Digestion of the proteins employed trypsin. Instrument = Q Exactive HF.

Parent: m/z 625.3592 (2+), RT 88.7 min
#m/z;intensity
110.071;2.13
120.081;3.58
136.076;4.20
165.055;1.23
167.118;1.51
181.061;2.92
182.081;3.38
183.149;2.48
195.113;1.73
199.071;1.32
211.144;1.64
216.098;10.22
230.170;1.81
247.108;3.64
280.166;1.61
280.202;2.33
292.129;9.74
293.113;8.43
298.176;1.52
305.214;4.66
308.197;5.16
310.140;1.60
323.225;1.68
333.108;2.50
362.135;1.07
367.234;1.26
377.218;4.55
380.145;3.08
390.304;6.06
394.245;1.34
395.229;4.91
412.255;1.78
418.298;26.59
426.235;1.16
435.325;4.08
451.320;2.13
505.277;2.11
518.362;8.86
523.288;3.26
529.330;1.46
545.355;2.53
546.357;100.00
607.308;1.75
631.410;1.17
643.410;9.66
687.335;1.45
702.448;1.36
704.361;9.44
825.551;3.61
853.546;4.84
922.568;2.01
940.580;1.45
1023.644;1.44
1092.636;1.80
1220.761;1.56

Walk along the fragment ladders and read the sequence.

The neutral mass calculated from the precursor m/z 625.3592 and charge 2+ is 1248.704 Da.

Starting from water plus a proton (19.018), the y series reads from the C-terminus:
y1 182.081: +163.063 = Y
y2 310.140: +128.059 = Q
y(n) 607.308: +297.168 = a stretch of undetermined residues
y(n) 704.361: +97.053 = P
From the final y ion to the full peptide (MH+): 545.35 = a gap that may be L/I + Q, after taking off the terminal +304.21 (this step gives no order)

b series, read from the N-terminus, beginning at a proton (1.007):
b1 418.298: +417.291 = L/I with the terminal +304.21
b2 546.357: +128.059 = Q
b3 643.410: +97.053 = P
b5 853.546: +210.136 = a gap that may be L/I + P (this step gives no order)
b6 940.580: +87.034 = S
From the last b ion to the whole peptide (MH+ - H2O): 291.12 = a gap that may be Q + Y (this step gives no order)

Sequence with mass gaps: (tmtpro)-LQP<gap 210.136>SQY. Any L could be I.

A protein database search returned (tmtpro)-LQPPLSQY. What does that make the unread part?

PL accounts for the 210.136 gap (calc. 210.137).
Whole peptide: calculated 1248.704 Da, measured 1248.704.

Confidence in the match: confident
Fragment matches: imm(Y) (136.076) | internal PP-CO (167.118) | y1+ (182.081) | internal PL-CO (183.149) | internal PP (195.113) | internal PL (211.144) | internal SQ (216.098) | internal PLS-H2O (280.166) | y2-H2O+ (292.129) | y2-NH3+ (293.113) | internal PLS (298.176) | cleaved tag (305.214) | internal PPL (308.197) | y2+ (310.140) | y3-NH3+ (380.145) | a1+ (390.304) | internal PPLS (395.229) | b1+ (418.298) | internal PLSQ (426.235) | a2+ (518.362) | internal PPLSQ (523.288) | b2-NH3+ (529.330) | b2+ (546.357) | y5+ (607.308) | b3+ (643.410) | y6-NH3+ (687.335) | y6+ (704.361) | a5+ (825.551) | b5+ (853.546) | b6-H2O+ (922.568) | b6+ (940.580)